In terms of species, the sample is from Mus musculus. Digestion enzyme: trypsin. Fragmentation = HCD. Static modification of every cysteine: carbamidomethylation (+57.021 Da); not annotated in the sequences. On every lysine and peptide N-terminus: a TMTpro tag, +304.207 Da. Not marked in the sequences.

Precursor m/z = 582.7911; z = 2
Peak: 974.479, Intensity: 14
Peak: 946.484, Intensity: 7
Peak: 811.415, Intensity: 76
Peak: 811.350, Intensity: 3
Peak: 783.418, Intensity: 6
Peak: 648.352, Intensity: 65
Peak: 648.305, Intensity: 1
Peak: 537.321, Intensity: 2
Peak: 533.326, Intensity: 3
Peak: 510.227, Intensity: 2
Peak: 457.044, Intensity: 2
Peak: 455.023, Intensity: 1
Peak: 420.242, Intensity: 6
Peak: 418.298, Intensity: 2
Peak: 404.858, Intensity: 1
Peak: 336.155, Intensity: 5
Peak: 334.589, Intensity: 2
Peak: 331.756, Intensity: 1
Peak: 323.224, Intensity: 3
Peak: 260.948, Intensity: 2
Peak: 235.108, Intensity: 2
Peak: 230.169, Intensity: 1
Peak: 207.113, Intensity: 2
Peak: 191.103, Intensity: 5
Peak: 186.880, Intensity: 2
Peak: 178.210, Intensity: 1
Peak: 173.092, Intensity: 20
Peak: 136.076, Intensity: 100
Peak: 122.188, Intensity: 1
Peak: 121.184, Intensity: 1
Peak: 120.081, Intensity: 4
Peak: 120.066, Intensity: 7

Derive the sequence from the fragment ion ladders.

For precursor m/z 582.7911 and charge 2+: neutral mass 1163.568 Da.

b ions in order from the N-terminus, measured from a proton (1.007):
b1 420.242: +419.235 = D with the terminal +304.21
b2 533.326: +113.084 = L/I
b3 648.352: +115.026 = D
b4 811.415: +163.063 = Y
b5 974.479: +163.064 = Y
From the final b ion to the full peptide (MH+, water subtracted): 172.09 = a mass that would fit A + T

Putting the steps together: DLDYY[172.09 Da]. This is not a full sequence. L stands for leucine or isoleucine, which have the same mass.

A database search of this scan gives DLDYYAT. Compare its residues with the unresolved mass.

172.09: AT, 172.085 by calculation
Calculated mass 1163.567 Da; observed 1163.568 Da.

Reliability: 0.99
Peaks accounted for:
y1 120.066
imm Y 136.076
y2-H2O 173.092
y2 191.103
internal YA-CO 207.113
internal YA 235.108
y3-H2O 336.155
b1 420.242
b2 533.326
b3 648.352
a4 783.418
b4 811.415
a5 946.484
b5 974.479